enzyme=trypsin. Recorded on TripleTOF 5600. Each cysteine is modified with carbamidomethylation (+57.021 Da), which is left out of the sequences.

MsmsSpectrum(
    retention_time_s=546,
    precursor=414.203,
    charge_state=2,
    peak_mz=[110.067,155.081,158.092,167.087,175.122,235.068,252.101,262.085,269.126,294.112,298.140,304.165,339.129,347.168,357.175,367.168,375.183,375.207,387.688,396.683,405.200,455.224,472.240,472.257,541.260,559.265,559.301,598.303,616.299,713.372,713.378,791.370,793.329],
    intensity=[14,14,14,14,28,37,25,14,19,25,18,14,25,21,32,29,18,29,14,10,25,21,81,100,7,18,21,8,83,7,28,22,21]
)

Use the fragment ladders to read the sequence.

Precursor m/z 414.203, charge 2+, neutral mass 826.391 Da.

y ions, from the C-terminus, starting at water plus a proton (19.018):
y1 175.122: +156.104 = R
y2 304.165: +129.043 = E
y3 375.207: +71.042 = A
y4 472.257: +97.050 = P
y5 559.301: +87.044 = S
y7 713.372: +154.071 = a gap that could be G + P
MH+ exceeds the last y ion by 114.03, corresponding to N

Reading, N- to C-terminus: N{154.071}SPAER (unresolved stretches are given as masses).

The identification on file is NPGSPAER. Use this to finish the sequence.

PG weighs 154.074, for the gap of 154.071.
The peptide's calculated mass is 826.393 Da.

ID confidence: 0.99
Matched peaks:
| m/z | ion |
|---|---|
| 155.081 | int. PG |
| 158.092 | y1-NH3 |
| 175.122 | y1 |
| 252.101 | b3-NH3 |
| 269.126 | b3 |
| 298.140 | int. PAE |
| 304.165 | y2 |
| 339.129 | b4-NH3 |
| 357.175 | y7++ |
| 375.207 | y3 |
| 405.200 | precursor-H2O++ |
| 455.224 | y4-NH3 |
| 472.257 | y4 |
| 541.260 | y5-H2O |
| 559.301 | y5 |
| 598.303 | y6-H2O |
| 616.299 | y6 |
| 713.372 | y7 |